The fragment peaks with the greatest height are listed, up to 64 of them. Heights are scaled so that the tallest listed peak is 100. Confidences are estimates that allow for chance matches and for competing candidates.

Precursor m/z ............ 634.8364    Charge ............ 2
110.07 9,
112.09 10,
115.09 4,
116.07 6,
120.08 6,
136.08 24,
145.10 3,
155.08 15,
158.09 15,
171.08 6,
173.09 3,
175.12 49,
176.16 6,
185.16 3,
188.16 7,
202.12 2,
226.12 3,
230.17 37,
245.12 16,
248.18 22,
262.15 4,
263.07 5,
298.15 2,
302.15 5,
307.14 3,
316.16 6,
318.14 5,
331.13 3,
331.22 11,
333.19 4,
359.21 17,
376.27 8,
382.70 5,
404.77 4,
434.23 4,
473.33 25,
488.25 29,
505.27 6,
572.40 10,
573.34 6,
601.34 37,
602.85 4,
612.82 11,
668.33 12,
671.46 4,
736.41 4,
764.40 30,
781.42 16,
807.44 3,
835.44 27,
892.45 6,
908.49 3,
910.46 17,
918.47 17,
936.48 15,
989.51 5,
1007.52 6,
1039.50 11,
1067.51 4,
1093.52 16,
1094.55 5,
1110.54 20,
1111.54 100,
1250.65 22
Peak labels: 175.12 y1; 262.15 y2; 333.19 y3; 434.23 y4; 505.27 y5; 668.33 y6; 781.42 y7; 910.46 y8; 359.21 b1; 488.25 b2; 601.34 b3; 764.40 b4; 835.44 b5; 936.48 b6; 1007.52 b7; 1094.55 b8; 158.09 y1-17; 245.12 y2-17; 316.16 y3-17; 892.45 y8-18; 918.47 b6-18; 989.51 b7-18; 331.22 a1; 573.34 a3; 736.41 a4; 807.44 a5; 908.49 a6; 145.10 int AT-28; 155.08 int AT-18; 173.09 int AT; 112.09 imm(R-17); 136.08 imm(Y); 230.17 cleaved tag
Candidate: [TMT6plex]-EEIYATASR (prob. 99%)
Calculated monoisotopic mass: 1267.6611 Da
Error: -2.3 ppm
Organism: Nematostella vectensis

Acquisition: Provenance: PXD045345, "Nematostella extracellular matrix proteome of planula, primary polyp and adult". Species: Nematostella vectensis. Sample conditions: material: decellularized mesoglea (extracellular matrix). Cleaved with trypsin. The experiment used Q Exactive as its mass spectrometer.